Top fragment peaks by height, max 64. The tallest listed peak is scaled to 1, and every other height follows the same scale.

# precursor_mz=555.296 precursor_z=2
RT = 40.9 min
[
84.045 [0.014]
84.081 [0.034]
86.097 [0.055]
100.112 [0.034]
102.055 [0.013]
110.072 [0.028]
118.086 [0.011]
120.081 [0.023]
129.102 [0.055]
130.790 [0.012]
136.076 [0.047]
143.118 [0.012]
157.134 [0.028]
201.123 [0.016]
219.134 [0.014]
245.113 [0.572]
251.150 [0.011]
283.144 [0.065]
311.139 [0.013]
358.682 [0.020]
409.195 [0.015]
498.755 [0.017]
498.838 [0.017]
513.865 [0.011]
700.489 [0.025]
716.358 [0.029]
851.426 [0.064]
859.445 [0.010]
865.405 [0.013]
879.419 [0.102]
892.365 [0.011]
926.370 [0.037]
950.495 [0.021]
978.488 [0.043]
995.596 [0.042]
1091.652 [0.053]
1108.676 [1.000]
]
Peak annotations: 879.419: b7; 851.426: a7; 86.097: imm. L/I; 136.076: imm. Y; 978.488: b8; 716.358: b6; 110.072: imm. H; 950.495: a8; 358.682: b6^2; 498.755: y8^2; 251.150: b2; 859.445: y7
Likeliest peptide: LHDRGHYVL, 0.90
Mods: none | Bonds covered: 5 of 8 | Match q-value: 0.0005 | Organism: Homo sapiens | Precursor neutral mass: 1108.577 Da | Residues whose order the peaks leave open: D3-H6

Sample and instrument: Sample organism: Homo sapiens. The sample: material: lung tumor tissue; clinical group: non-small cell lung carcinoma; extract: MHC class I immunoprecipitation (W6/32), eluted peptides. Measurement was carried out with no protease digestion. Mass spectrometer: orbitrap.